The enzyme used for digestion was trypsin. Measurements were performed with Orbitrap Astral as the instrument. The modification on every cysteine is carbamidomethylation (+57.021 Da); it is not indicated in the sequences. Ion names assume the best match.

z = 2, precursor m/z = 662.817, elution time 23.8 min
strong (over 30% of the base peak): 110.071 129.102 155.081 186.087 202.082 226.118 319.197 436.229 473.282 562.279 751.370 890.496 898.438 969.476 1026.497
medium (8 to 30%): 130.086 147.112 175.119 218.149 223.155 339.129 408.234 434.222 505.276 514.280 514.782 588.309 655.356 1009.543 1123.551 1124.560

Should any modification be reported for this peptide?
No.

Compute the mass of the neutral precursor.
Result 1323.619 Da; calc: (m/z − 1.00728) × 2.

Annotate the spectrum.
175.119 y1 +R
473.282 y4 +ALN
588.309 y5 +D
751.370 y6 +Y
898.438 y7 +F
969.476 y8 +A
1026.497 y9 +G
1123.551 y10 +P
562.279 y10++
202.082 b2 +SN
339.129 b4-NH3
155.081 int PG
226.118 int PGA
1124.560 y10 iso1

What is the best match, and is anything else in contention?
SNPGAFYDALNR
Reliability: 0.99

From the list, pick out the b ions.
b2.